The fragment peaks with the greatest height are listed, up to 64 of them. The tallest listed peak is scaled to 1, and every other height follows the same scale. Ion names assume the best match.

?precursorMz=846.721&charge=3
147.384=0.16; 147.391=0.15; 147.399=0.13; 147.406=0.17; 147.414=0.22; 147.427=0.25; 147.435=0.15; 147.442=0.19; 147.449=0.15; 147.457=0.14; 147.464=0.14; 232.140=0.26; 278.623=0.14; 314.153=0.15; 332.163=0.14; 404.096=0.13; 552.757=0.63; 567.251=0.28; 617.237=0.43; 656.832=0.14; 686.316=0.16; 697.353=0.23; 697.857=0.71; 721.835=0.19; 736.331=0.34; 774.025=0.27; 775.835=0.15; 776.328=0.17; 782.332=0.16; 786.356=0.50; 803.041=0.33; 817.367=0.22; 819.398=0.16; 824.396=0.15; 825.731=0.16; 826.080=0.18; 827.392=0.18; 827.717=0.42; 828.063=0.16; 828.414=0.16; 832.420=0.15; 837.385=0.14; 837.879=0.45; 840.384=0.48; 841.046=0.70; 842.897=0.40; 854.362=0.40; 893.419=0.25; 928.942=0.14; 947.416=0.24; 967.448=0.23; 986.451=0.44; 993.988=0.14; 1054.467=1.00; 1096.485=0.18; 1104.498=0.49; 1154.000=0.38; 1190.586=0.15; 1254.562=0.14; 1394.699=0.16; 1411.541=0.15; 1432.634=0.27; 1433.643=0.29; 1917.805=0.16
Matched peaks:
232.14,y2 +GR
567.25,y5 +YGD
854.36,y8 +TAD
967.45,y9 +I
1096.49,y10 +E
1254.56,y12 +SA
776.33,y14²⁺ +HC[+57.0215]
1054.47,y19²⁺
736.33,y20³⁺ +V
774.03,y21³⁺ +L
803.04,y22³⁺ +S
332.16,b3 +MSL
686.32,b12²⁺
721.84,b13²⁺ +A
786.36,b14²⁺ +E
842.90,b15²⁺ +I
893.42,b16²⁺ +T
928.94,b17²⁺ +A
986.45,b18²⁺ +D
1154.00,b21²⁺ +YGD
314.15,b3-H2O
841.05,p-NH3³⁺
Suggested sequence: MSLVSQNARHC[+57.0215]SAEITADYGDGR
Assignment confidence: confident
Next best: none in contention
Molecular formula: C102H164N34O38S2 | Theoretical neutral mass: 2537.1387 Da | Bond coverage: 14 of 22

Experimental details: The sample: run type: standard. These are HCD spectra. No biological sample was used; the peptides were synthesised.